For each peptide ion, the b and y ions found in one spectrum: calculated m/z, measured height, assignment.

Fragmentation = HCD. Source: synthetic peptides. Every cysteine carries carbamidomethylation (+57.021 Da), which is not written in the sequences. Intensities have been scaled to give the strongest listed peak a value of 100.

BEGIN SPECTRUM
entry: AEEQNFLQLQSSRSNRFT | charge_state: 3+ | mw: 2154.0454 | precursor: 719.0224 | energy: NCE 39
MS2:
- (120.066 7.1) (y1)
- (201.087 100.0) (b2)
- (267.134 5.9) (y2)
- (330.130 13.5) (b3)
- (423.235 3.3) (y3)
- (434.225 3.0) (y7^2)
- (477.741 11.9) (y8^2)
- (537.278 7.2) (y4)
- (541.771 16.6) (y9^2)
- (598.313 37.8) (y10^2)
- (624.310 16.7) (y5)
- (662.342 54.6) (y11^2)
- (718.884 66.6) (y12^2)
- (780.411 4.3) (y6)
- (792.418 37.0) (y13^2)
- (849.440 48.4) (y14^2)
- (913.469 20.2) (y15^2)
- (954.475 3.1) (y8)
- (977.990 16.6) (y16^2)
- (1042.511 2.3) (y17^2)
END SPECTRUM

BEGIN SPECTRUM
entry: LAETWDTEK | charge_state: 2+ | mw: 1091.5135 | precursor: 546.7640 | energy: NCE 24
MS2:
- (147.113 10.2) (y1)
- (185.128 100.0) (b2)
- (276.155 3.9) (y2)
- (314.171 19.9) (b3)
- (339.658 5.0) (y5^2)
- (377.203 9.1) (y3)
- (415.219 8.7) (b4)
- (454.703 13.1) (y7^2)
- (490.222 4.9) (y8^2)
- (492.230 15.8) (y4)
- (601.298 4.9) (b5)
- (678.309 25.1) (y5)
- (716.325 3.2) (b6)
- (779.357 42.1) (y6)
- (908.400 81.7) (y7)
- (979.437 35.7) (y8)
END SPECTRUM

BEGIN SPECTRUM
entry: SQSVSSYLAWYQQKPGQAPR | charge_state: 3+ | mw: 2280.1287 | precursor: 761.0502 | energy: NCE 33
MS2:
- (175.119 40.3) (y1)
- (216.098 75.0) (b2)
- (272.172 15.8) (y2)
- (303.130 19.0) (b3)
- (343.209 13.5) (y3)
- (586.812 5.4) (y10^2)
- (625.342 100.0) (y6)
- (679.852 16.3) (y11^2)
- (715.370 24.5) (y12^2)
- (753.437 21.1) (y7)
- (771.912 13.7) (y13^2)
- (853.444 8.8) (y14^2)
- (881.495 21.0) (y8)
- (896.960 8.3) (y15^2)
- (940.476 31.0) (y16^2)
- (1009.554 24.5) (y9)
- (1033.526 17.8) (y18^2)
- (1172.617 29.8) (y10)
- (1358.696 20.7) (y11)
- (1429.734 20.3) (y12)
END SPECTRUM

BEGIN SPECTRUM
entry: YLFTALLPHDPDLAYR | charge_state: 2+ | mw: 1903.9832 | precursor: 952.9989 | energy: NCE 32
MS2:
- (175.119 3.6) (y1)
- (277.155 12.5) (b2)
- (338.182 1.1) (y2)
- (409.219 1.1) (y3)
- (424.223 3.1) (b3)
- (493.738 4.8) (y8^2)
- (522.303 16.7) (y4)
- (525.271 1.8) (b4)
- (542.265 12.0) (y9^2)
- (596.308 9.0) (b5)
- (598.807 1.0) (y10^2)
- (709.392 8.5) (b6)
- (734.383 58.5) (y6)
- (741.391 1.3) (y13^2)
- (822.476 0.9) (b7)
- (849.410 6.8) (y7)
- (871.467 1.2) (y15^2)
- (986.469 6.2) (y8)
- (1083.522 100.0) (y9)
- (1196.606 17.2) (y10)
- (1309.690 9.6) (y11)
- (1380.727 5.3) (y12)
- (1481.775 5.1) (y13)
- (1628.843 1.4) (y14)
END SPECTRUM

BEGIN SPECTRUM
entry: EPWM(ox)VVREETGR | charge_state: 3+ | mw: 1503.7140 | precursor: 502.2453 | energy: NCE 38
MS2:
- (175.119 29.4) (y1)
- (227.103 2.5) (b2)
- (232.140 5.6) (y2)
- (333.188 30.1) (y3)
- (374.191 45.5) (y6^2)
- (423.725 64.8) (y7^2)
- (457.731 1.9) (b7^2)
- (462.231 12.8) (y4)
- (473.259 100.0) (y8^2)
- (546.777 38.1) (y9^2)
- (591.273 27.4) (y5)
- (639.817 26.6) (y10^2)
- (688.343 4.1) (y11^2)
- (846.443 1.1) (y7)
- (914.455 1.0) (b7)
END SPECTRUM

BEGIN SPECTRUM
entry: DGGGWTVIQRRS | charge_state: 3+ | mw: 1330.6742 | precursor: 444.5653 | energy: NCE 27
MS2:
- (106.050 6.9) (y1)
- (173.056 18.6) (b2)
- (230.077 7.4) (b3)
- (262.151 1.1) (y2)
- (273.659 0.7) (y4^2)
- (287.099 3.0) (b4)
- (330.201 5.8) (y5^2)
- (379.735 12.3) (y6^2)
- (430.259 91.7) (y7^2)
- (473.178 0.9) (b5)
- (523.299 41.0) (y8^2)
- (551.809 56.9) (y9^2)
- (580.320 100.0) (y10^2)
- (608.831 29.6) (y11^2)
- (613.823 11.7) (b11^2)
END SPECTRUM

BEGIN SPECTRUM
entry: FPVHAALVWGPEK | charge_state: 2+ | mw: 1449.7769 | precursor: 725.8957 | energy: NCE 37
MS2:
- (147.113 57.9) (y1)
- (245.128 52.8) (b2)
- (276.155 8.3) (y2)
- (344.197 8.8) (b3)
- (373.208 78.8) (y3)
- (430.230 100.0) (y4)
- (481.256 16.2) (b4)
- (552.293 9.7) (b5)
- (554.301 58.8) (y10^2)
- (616.309 89.3) (y5)
- (623.330 18.2) (b6)
- (715.377 18.0) (y6)
- (736.414 25.6) (b7)
- (828.461 20.0) (y7)
- (835.482 19.6) (b8)
- (899.499 38.6) (y8)
- (970.536 55.1) (y9)
- (1078.583 10.7) (b10)
- (1107.595 26.9) (y10)
- (1206.663 11.1) (y11)
END SPECTRUM

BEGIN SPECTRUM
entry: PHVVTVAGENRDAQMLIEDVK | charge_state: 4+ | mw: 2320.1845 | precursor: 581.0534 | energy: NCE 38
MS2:
- (147.113 26.1) (y1)
- (217.132 6.1) (b4^2)
- (235.119 100.0) (b2)
- (246.181 42.9) (y2)
- (267.655 1.1) (b5^2)
- (334.187 29.8) (b3)
- (361.208 17.8) (y3)
- (433.256 16.7) (b4)
- (490.251 22.8) (y4)
- (534.303 27.3) (b5)
- (580.812 1.3) (b11^2)
- (581.295 6.0) (y10^2)
- (603.335 39.6) (y5)
- (633.372 13.5) (b6)
- (638.326 4.6) (b12^2)
- (673.844 8.7) (b13^2)
- (704.409 4.0) (b7)
- (716.419 21.0) (y6)
- (737.873 16.6) (b14^2)
- (803.394 3.8) (b15^2)
- (809.399 9.0) (y14^2)
- (844.917 8.8) (y15^2)
- (847.459 11.0) (y7)
- (890.473 1.2) (b9)
- (1112.573 1.4) (y20^2)
END SPECTRUM

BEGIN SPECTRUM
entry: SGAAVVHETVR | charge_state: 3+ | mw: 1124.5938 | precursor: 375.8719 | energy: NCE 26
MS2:
- (145.061 73.9) (b2)
- (175.119 55.0) (y1)
- (216.098 21.7) (b3)
- (321.172 62.9) (y5^2)
- (370.706 64.4) (y6^2)
- (420.240 54.7) (y7^2)
- (455.759 100.0) (y8^2)
- (476.248 42.4) (b10^2)
- (491.277 89.8) (y9^2)
- (504.278 53.6) (y4)
- (519.788 92.4) (y10^2)
- (641.337 85.9) (y5)
- (740.405 47.0) (y6)
END SPECTRUM

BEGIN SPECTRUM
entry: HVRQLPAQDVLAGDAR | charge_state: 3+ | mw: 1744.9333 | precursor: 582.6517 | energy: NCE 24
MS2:
- (175.119 5.7) (y1)
- (237.135 6.9) (b2)
- (245.124 2.7) (y5^2)
- (246.156 52.5) (y2)
- (317.693 8.6) (b5^2)
- (351.201 2.3) (y7^2)
- (366.219 7.1) (b6^2)
- (401.738 16.9) (b7^2)
- (418.204 23.7) (y4)
- (465.767 32.7) (b8^2)
- (472.743 3.0) (y9^2)
- (489.242 51.2) (y5)
- (523.281 91.8) (b9^2)
- (556.788 15.8) (y11^2)
- (572.815 100.0) (b10^2)
- (602.326 57.6) (y6)
- (629.357 42.3) (b11^2)
- (634.378 13.7) (b5)
- (664.875 30.9) (b12^2)
- (701.394 13.0) (y7)
- (750.900 59.3) (b14^2)
- (755.410 12.4) (y14^2)
- (802.468 8.1) (b7)
- (804.944 8.5) (y15^2)
- (816.421 20.9) (y8)
- (930.527 4.2) (b8)
- (944.480 8.5) (y9)
- (1015.517 2.5) (y10)
- (1045.554 4.9) (b9)
- (1112.569 2.5) (y11)
- (1144.622 2.3) (b10)
END SPECTRUM

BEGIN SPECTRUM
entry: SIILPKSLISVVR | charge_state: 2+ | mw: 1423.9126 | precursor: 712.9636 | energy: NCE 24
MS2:
- (175.119 4.2) (y1)
- (201.123 48.3) (b2)
- (314.207 75.7) (b3)
- (427.292 16.9) (b4)
- (460.288 2.3) (y4)
- (499.821 36.8) (y9^2)
- (524.344 1.2) (b5)
- (556.364 30.2) (y10^2)
- (573.372 2.9) (y5)
- (612.906 25.4) (y11^2)
- (686.456 3.3) (y6)
- (739.471 1.7) (b7)
- (773.488 12.7) (y7)
- (901.583 3.3) (y8)
- (998.636 100.0) (y9)
- (1111.720 11.8) (y10)
- (1224.804 5.9) (y11)
- (1250.808 1.5) (b12)
END SPECTRUM